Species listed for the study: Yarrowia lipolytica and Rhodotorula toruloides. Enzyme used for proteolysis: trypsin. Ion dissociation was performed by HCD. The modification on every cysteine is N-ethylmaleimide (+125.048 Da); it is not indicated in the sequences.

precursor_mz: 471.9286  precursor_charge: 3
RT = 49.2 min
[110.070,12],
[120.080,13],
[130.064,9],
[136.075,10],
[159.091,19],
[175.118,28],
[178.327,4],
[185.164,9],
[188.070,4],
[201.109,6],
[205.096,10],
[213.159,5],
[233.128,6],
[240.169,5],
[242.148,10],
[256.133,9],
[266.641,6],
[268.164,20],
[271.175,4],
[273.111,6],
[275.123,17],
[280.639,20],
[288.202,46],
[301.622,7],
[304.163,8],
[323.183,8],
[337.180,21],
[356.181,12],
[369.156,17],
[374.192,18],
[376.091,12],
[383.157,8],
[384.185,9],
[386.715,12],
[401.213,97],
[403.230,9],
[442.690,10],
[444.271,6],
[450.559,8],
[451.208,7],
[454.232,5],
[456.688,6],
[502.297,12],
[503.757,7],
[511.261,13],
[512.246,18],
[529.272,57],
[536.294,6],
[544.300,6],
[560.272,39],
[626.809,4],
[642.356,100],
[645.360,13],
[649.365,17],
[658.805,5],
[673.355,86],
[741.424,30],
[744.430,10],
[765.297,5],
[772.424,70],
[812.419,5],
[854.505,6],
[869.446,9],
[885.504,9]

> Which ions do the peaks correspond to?
- 175.12: y1 +R
- 304.16: y2 +E
- 401.21: y3 +P
- 201.11: y3^2
- 529.27: y4 +Q
- 642.36: y5 +I
- 741.42: y6 +V
- 854.51: y7 +L
- 275.12: b2 +HH
- 374.19: b3 +V
- 560.27: b4 +W
- 280.64: b4^2
- 673.36: b5 +L
- 337.18: b5^2
- 772.42: b6 +V
- 386.72: b6^2
- 885.50: b7 +I
- 384.19: y3-NH3
- 511.26: y4-H2O
- 512.25: y4-NH3
- 256.13: y4-H2O^2
- 356.18: b3-H2O
- 645.36: a5
- 744.43: a6
- 185.16: internal LV-CO
- 213.16: internal LV
- 242.15: internal IQ
- 536.29: internal HVWL
- 110.07: immonium H
- 159.09: immonium W

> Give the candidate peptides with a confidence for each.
{"HHVWLVIQPER": "99%"}

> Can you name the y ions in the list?
y1, y2, y3, y4, y5, y6 and y7.